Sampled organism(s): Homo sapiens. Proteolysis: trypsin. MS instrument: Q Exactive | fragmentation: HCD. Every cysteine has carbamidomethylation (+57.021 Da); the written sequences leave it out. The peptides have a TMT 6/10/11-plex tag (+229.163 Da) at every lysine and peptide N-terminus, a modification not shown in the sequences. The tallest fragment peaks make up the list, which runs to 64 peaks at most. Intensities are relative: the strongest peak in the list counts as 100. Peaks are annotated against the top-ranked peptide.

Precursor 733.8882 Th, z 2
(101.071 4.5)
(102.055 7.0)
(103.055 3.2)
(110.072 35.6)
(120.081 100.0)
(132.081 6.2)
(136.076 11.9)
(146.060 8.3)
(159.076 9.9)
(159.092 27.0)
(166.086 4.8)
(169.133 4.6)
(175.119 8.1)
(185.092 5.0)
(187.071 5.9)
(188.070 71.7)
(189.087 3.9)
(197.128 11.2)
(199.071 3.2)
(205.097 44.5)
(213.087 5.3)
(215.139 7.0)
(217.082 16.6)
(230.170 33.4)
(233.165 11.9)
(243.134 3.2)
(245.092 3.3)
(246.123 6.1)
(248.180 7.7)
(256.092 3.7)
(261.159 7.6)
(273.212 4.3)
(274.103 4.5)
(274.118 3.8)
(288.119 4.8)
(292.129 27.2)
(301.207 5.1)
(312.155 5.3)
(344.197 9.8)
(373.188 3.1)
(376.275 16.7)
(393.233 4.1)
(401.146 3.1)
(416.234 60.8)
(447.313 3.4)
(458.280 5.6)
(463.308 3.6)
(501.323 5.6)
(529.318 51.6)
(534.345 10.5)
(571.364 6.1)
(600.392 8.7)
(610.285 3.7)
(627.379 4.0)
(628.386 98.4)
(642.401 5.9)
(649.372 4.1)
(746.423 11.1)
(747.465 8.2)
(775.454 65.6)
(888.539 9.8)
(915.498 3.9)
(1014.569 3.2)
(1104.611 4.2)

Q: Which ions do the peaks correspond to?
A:
imm(F): 120.081
AS internal: 159.076
imm(W): 159.092
DA internal: 187.071
TD-CO internal: 189.087
LT-H2O internal: 197.128
TD-H2O internal: 199.071
y1: 205.097
LT internal: 215.139
TD internal: 217.082
intact tag: 230.170
FL-CO internal: 233.165
DAS-H2O internal: 256.092
FL internal: 261.159
a1: 273.212
DAS internal: 274.103
y2-H2O: 274.118
TDA internal: 288.119
y2: 292.129
b1: 301.207
b2: 416.234
a3: 501.323
b3: 529.318
a4: 600.392
b4: 628.386
b5: 775.454
b6: 888.539
b8: 1104.611

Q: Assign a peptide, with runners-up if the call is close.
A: ADIVFLTDASW
Posterior probability: 99%

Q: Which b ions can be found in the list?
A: b1, b2, b3, b4, b5, b6 and b8.

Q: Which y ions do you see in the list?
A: y1 and y2.

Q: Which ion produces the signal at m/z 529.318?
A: At m/z 529.318 the ion is b3, which denotes the first 3 residues (ADI), charge 1+.

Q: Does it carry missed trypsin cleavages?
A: No missed cleavages.